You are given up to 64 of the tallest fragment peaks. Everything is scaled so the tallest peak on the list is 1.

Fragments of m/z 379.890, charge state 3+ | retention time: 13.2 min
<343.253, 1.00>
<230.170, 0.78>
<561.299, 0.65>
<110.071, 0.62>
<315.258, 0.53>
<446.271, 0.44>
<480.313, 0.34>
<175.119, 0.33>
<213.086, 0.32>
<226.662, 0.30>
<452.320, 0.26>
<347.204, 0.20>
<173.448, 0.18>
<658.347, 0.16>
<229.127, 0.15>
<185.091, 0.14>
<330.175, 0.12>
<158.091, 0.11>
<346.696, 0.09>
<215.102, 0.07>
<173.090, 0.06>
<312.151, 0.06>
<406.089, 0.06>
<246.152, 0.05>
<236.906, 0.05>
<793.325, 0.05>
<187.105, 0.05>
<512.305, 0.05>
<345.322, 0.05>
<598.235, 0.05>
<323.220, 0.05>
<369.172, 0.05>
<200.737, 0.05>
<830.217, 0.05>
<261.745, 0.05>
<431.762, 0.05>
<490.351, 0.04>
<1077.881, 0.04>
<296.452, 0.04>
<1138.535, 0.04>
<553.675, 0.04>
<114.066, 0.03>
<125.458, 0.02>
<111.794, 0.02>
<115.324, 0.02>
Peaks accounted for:
* 175.119 = y1 +R
* 246.152 = y2 +A
* 347.204 = y3 +T
* 446.271 = y4 +V
* 561.299 = y5 +D
* 658.347 = y6 +P
* 343.253 = b1 +(tmt)-L
* 480.313 = b2 +H
* 346.696 = b4++ +PD
* 158.091 = y1-NH3
* 229.127 = y2-NH3
* 330.175 = y3-NH3
* 315.258 = a1
* 452.320 = a2
* 173.090 = internal-TA
* 185.091 = internal-PD-CO
* 187.105 = internal-DV-CO
* 213.086 = internal-PD
* 215.102 = internal-DV
* 110.071 = H immonium
* 230.170 = cleaved tag
Proposed peptides:
1) (tmt)-LHPDVTAR [very strong]
Modified residues: a TMT 6/10/11-plex tag on the N-terminus | Elemental formula: C47[13C]4H85N14[15N]O14 | Theoretical neutral mass: 1136.6505 Da | Cleavages seen: 7 of 7 | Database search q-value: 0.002

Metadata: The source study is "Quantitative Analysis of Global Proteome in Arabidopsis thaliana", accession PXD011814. The biological material was derived from Arabidopsis thaliana. Conditions of this sample: material: seedling. Digest: trypsin. For these measurements the instrument was Q Exactive and fragmentation was done by HCD.